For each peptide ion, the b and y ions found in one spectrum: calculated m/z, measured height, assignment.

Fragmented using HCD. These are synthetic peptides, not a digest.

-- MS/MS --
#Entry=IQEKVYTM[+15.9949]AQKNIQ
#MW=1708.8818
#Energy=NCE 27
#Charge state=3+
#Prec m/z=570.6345
147.0764: 819 = y(1)+
242.1499: 959 = b(2)+
260.1605: 140 = y(2)+
351.2007: 60 = y(6)++
371.1925: 70 = b(3)+
502.2984: 250 = y(4)+
505.2548: 100 = b(8)++
630.3569: 230 = y(5)+
668.8501: 130 = b(11)++
670.3556: 200 = y(11)++
701.3940: 370 = y(6)+
725.8716: 809 = b(12)++
734.8768: 999 = y(12)++
761.4192: 100 = b(6)+
782.4136: 490 = b(13)++
798.9061: 679 = y(13)++
848.4294: 140 = y(7)+
1208.5980: 90 = b(10)+

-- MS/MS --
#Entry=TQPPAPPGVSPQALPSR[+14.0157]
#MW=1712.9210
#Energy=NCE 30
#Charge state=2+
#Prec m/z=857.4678
230.1135: 40 = b(2)+
373.2194: 10 = y(3)+
610.3433: 210 = y(12)++
645.8619: 10 = y(13)++
694.3882: 10 = y(14)++
742.9146: 999 = y(15)++
782.4519: 20 = y(7)+
869.4839: 20 = y(8)+
1122.6266: 30 = y(11)+
1219.6793: 120 = y(12)+
1290.7164: 10 = y(13)+
1387.7692: 30 = y(14)+
1484.8220: 20 = y(15)+

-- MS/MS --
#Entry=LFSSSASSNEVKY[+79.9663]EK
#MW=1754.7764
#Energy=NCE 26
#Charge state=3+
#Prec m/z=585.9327
147.1128: 20 = y(1)+
261.1598: 150 = b(2)+
348.1918: 30 = b(3)+
538.7366: 20 = y(8)++
582.2526: 40 = y(9)++
617.7712: 40 = y(10)++
647.2800: 20 = y(4)+
661.2872: 110 = y(11)++
704.8032: 150 = y(12)++
746.3484: 20 = y(5)+
748.3192: 999 = y(13)++
821.8535: 180 = y(14)++
1076.4659: 20 = y(8)+

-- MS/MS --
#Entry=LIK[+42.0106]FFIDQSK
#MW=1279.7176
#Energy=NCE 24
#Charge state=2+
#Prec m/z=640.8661
147.1128: 30 = y(1)+
227.1754: 250 = b(2)+
234.1448: 50 = y(2)+
362.2034: 110 = y(3)+
397.2809: 729 = b(3)+
477.2303: 180 = y(4)+
527.7820: 999 = y(8)++
544.3494: 140 = b(4)+
584.3240: 210 = y(9)++
590.3144: 180 = y(5)+
691.4178: 50 = b(5)+
737.3828: 440 = y(6)+
884.4512: 919 = y(7)+
1054.5568: 969 = y(8)+

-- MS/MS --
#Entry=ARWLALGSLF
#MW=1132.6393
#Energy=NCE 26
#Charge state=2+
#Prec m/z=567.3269
166.0863: 999 = y(1)+
279.1703: 460 = y(2)+
384.7294: 50 = b(7)++
423.2238: 70 = y(4)+
428.2454: 170 = b(8)++
527.3089: 120 = b(4)+
536.3079: 50 = y(5)+
598.3460: 220 = b(5)+
711.4301: 360 = b(6)+
768.4515: 190 = b(7)+
855.4835: 899 = b(8)+
968.5676: 579 = b(9)+

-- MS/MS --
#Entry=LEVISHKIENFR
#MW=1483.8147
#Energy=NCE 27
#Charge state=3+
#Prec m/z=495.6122
243.1339: 350 = b(2)+
342.2024: 60 = b(3)+
403.7296: 30 = y(6)++
404.2398: 10 = b(7)++
436.2303: 20 = y(3)+
472.2591: 100 = y(7)++
515.7751: 270 = y(8)++
565.2729: 50 = y(4)+
572.3171: 310 = y(9)++
621.8513: 999 = y(10)++
678.3569: 120 = y(5)+
686.3726: 410 = y(11)++
806.4519: 50 = y(6)+
807.4723: 30 = b(7)+
1030.5428: 20 = y(8)+

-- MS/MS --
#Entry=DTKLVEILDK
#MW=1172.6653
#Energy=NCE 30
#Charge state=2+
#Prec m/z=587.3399
217.0819: 90 = b(2)+
345.1768: 160 = b(3)+
375.2238: 200 = y(3)+
458.2609: 450 = b(4)+
479.3026: 430 = y(8)++
488.3079: 220 = y(4)+
529.8264: 999 = y(9)++
557.3293: 230 = b(5)+
617.3505: 310 = y(5)+
686.3719: 220 = b(6)+
716.4189: 549 = y(6)+
799.4560: 240 = b(7)+
829.5029: 719 = y(7)+
957.5979: 150 = y(8)+

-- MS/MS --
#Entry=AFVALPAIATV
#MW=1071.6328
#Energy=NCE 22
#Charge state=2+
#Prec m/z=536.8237
118.0863: 220 = y(1)+
219.1128: 689 = b(2)+
219.1339: 699 = y(2)+
290.1711: 120 = y(3)+
318.1812: 480 = b(3)+
389.2183: 470 = b(4)+
502.3024: 480 = b(5)+
571.3450: 999 = y(6)+
670.3923: 170 = b(7)+
684.4291: 120 = y(7)+
755.4662: 140 = y(8)+
783.4763: 260 = b(8)+
854.5134: 420 = b(9)+
955.5612: 100 = b(10)+

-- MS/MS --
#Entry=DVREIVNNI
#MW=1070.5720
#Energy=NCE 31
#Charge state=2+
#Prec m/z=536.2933
132.1019: 160 = y(1)+
215.1026: 30 = b(2)+
246.1448: 160 = y(2)+
250.6268: 20 = b(4)++
307.1689: 50 = b(5)++
356.7030: 30 = b(6)++
360.1878: 50 = y(3)+
371.2037: 70 = b(3)+
413.7245: 40 = b(7)++
470.7460: 60 = b(8)++
500.2463: 250 = b(4)+
613.3304: 999 = b(5)+
712.3988: 929 = b(6)+
826.4418: 839 = b(7)+
857.4839: 60 = y(7)+
940.4847: 450 = b(8)+

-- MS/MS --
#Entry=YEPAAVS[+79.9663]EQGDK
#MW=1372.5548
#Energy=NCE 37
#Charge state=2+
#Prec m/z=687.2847
147.1128: 899 = y(1)+
262.1397: 340 = y(2)+
293.1132: 999 = b(2)+
319.1612: 919 = y(3)+
447.2198: 909 = y(4)+
541.2317: 230 = y(10)++
576.2624: 559 = y(5)+
743.2607: 470 = y(6)+
913.3663: 290 = y(8)+

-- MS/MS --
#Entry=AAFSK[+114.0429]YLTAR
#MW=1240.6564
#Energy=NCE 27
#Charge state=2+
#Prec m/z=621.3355
143.0815: 90 = b(2)+
175.1190: 140 = y(1)+
246.1561: 140 = y(2)+
290.1499: 110 = b(3)+
347.2037: 480 = y(3)+
377.1819: 50 = b(4)+
433.2481: 90 = y(6)++
460.2878: 280 = y(4)+
476.7642: 290 = y(7)++
550.2984: 999 = y(8)++
585.8170: 130 = y(9)++
619.3198: 220 = b(5)+
623.3511: 539 = y(5)+
782.3832: 90 = b(6)+
865.4890: 270 = y(6)+
895.4672: 120 = b(7)+
952.5211: 529 = y(7)+
996.5149: 70 = b(8)+
1067.5520: 40 = b(9)+
1099.5895: 200 = y(8)+

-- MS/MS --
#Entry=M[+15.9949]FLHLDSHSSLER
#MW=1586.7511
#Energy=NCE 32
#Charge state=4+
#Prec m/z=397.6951
175.1190: 480 = y(1)+
304.1616: 430 = y(2)+
364.6879: 240 = y(6)++
394.1950: 230 = y(10)+++
408.1952: 320 = b(3)+
417.2456: 470 = y(3)+
430.7022: 60 = b(7)++
431.8897: 50 = y(11)+++
465.7174: 280 = y(8)++
504.2776: 759 = y(4)+
522.2595: 270 = y(9)++
590.7889: 130 = y(10)++
591.3097: 999 = y(5)+
728.3686: 70 = y(6)+
815.4006: 70 = y(7)+
930.4276: 110 = y(8)+

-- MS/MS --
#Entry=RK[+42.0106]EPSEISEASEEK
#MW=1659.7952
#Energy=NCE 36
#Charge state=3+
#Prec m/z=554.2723
147.1128: 70 = y(1)+
228.6319: 30 = b(3)++
276.1554: 130 = y(2)+
277.1583: 50 = b(4)++
320.6743: 30 = b(5)++
327.2139: 60 = b(2)+
385.1956: 20 = b(6)++
405.1980: 40 = y(3)+
456.2565: 470 = b(3)+
485.2536: 20 = b(8)++
492.2300: 170 = y(4)+
553.3093: 40 = b(4)+
563.2672: 270 = y(5)+
640.3413: 180 = b(5)+
692.3098: 160 = y(6)+
693.3308: 20 = b(12)++
769.3839: 999 = b(6)+
779.3417: 589 = y(7)+
882.4680: 70 = b(7)+
892.4258: 110 = y(8)+
1021.4684: 30 = y(9)+